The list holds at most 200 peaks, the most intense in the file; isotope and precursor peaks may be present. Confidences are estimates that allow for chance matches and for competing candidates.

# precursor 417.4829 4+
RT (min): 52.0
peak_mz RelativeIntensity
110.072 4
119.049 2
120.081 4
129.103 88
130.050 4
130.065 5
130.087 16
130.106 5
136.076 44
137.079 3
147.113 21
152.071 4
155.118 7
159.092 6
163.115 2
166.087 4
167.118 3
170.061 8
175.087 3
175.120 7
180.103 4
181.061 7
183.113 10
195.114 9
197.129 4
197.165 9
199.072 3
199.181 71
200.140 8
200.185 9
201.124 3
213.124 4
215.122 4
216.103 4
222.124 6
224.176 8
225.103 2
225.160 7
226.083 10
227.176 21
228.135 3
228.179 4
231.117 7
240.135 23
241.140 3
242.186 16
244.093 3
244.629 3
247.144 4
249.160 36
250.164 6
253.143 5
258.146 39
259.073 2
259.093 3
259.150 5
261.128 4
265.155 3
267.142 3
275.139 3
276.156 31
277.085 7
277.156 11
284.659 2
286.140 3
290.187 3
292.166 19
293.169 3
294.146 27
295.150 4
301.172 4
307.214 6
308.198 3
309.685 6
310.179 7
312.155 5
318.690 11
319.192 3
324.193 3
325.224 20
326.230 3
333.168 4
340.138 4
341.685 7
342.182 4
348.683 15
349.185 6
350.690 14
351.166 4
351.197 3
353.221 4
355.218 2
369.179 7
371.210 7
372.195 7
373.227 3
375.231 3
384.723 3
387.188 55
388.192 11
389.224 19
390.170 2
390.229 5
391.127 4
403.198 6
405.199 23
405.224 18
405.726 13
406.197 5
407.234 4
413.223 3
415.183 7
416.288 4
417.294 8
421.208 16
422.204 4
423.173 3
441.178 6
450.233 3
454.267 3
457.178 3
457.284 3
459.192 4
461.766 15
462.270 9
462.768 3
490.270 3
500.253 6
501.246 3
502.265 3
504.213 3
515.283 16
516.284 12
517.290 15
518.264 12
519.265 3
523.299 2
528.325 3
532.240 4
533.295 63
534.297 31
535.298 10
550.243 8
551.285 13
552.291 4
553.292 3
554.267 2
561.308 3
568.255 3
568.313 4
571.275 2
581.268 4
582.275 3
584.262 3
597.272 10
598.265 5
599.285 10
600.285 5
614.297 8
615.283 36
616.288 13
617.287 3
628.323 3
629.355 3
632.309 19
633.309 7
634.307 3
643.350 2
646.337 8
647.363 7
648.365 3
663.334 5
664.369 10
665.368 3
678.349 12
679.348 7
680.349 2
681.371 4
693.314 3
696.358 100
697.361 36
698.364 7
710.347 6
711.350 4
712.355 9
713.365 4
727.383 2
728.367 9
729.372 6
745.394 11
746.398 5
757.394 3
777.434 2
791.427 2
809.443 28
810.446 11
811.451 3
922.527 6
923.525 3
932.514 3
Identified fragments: 147.113 is y1, 276.156 is y2, 405.199 is y3, 533.295 is y4, 696.358 is y5, 348.683 is y5²⁺, 809.443 is y6, 405.224 is y6²⁺, 922.527 is y7, 461.766 is y7²⁺, 242.186 is b2, 389.224 is b3, 195.114 is b3²⁺, 518.264 is b4, 632.309 is b5, 745.394 is b6, 129.103 is y1-H2O, 130.087 is y1-NH3, 258.146 is y2-H2O, 387.188 is y3-H2O, 515.283 is y4-H2O, 678.349 is y5-H2O, 791.427 is y6-H2O, 224.176 is b2-H2O, 225.160 is b2-NH3, 325.224 is b3-CH4SO, 371.210 is b3-H2O, 372.195 is b3-NH3, 454.267 is b4-CH4SO, 500.253 is b4-H2O, 568.313 is b5-CH4SO, 614.297 is b5-H2O, 615.283 is b5-NH3, 727.383 is b6-H2O, 728.367 is b6-NH3, 490.270 is a4, 413.223 is parent-NH3⁴⁺, 199.181 is IL-CO internal, 200.140 is NI-CO internal, 226.083 is EN-H2O internal, 227.176 is IL internal, 228.135 is NI internal, 244.093 is EN internal, 249.160 is LY-CO internal, 259.073 is M(+15.99)E-H2O internal, 259.093 is EE internal, 261.128 is LM(+15.99) internal, 277.085 is M(+15.99)E internal, 277.156 is LY internal, 292.166 is YK internal, 390.170 is LM(+15.99)E internal, 391.127 is M(+15.99)EN internal, 403.198 is YKE-H2O internal, 421.208 is YKE internal, 504.213 is LM(+15.99)EN internal, 534.297 is LYKE internal, 136.076 is immonium Y, 137.079 is immonium Y iso1, 200.185 is IL-CO internal iso1, 228.179 is IL internal iso1, 250.164 is LY-CO internal iso1, 259.150 is y2-H2O iso1, 293.169 is YK internal iso1, 326.230 is b3-CH4SO iso1, 349.185 is y5²⁺ iso1, 388.192 is y3-H2O iso1, 390.229 is b3 iso1, 405.726 is y6²⁺ iso1, 462.270 is y7²⁺ iso1, 462.768 is y7²⁺ iso2, 516.284 is y4-H2O iso1, 519.265 is b4 iso1, 535.298 is LYKE internal iso1, 616.288 is b5-NH3 iso1, 617.287 is b5-NH3 iso2, 633.309 is b5 iso1, 634.307 is b5 iso2, 679.348 is y5-H2O iso1, 680.349 is y5-H2O iso2, 697.361 is y5 iso1, 698.364 is y5 iso2, 729.372 is b6-NH3 iso1, 746.398 is b6 iso1, 810.446 is y6 iso1, 811.451 is y6 iso2, 923.525 is y7 iso1
Leading candidate: KLM(+15.99)ENILLYKEEK
Estimated confidence: firm
Alternative assignments: none
Mods: oxidation on M3
Calculated mass: 1665.9011 Da
Backbone bonds with an ion: 11 of 12
Species: Homo sapiens
Measured neutral mass: 1665.902 Da

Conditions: This sample is of Homo sapiens origin. Enzyme used for proteolysis: trypsin. The data were collected using HCD fragmentation.